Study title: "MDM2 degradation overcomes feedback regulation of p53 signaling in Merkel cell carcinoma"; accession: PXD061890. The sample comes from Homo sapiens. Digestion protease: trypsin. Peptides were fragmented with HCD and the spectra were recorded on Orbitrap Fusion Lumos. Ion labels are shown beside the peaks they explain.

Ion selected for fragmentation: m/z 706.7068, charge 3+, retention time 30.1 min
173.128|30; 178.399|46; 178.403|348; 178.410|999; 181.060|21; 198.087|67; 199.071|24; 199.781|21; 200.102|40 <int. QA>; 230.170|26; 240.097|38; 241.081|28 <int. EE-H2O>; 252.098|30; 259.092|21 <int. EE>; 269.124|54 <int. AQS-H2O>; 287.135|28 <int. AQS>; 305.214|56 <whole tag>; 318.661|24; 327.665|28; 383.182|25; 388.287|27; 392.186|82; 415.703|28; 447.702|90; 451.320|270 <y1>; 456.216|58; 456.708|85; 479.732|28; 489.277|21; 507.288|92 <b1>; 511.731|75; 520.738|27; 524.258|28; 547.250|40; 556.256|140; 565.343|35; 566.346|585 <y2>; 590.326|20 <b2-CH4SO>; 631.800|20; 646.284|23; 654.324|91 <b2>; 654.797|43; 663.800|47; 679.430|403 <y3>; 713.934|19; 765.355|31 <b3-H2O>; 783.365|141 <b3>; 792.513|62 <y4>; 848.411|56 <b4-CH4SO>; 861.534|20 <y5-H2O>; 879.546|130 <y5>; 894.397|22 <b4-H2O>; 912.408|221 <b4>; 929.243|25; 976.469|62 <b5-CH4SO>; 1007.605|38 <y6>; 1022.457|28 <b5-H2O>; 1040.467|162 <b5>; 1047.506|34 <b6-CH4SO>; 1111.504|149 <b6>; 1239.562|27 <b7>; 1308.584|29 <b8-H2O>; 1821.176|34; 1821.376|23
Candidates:
1) (tmtpro)-W(ox)M(ox)EEQAQSLIDK(tmtpro) | probable
Molecular formula: C80[13C]14H150N18[15N]4O30S
Calculated mass: 2117.0960 Da
Precursor mass error: +1.2 ppm
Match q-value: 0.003
Protein match: U1 small nuclear ribonucleoprotein C (SNRPC, P09234)
Position in protein: 41-52
Protein's organism: Homo sapiens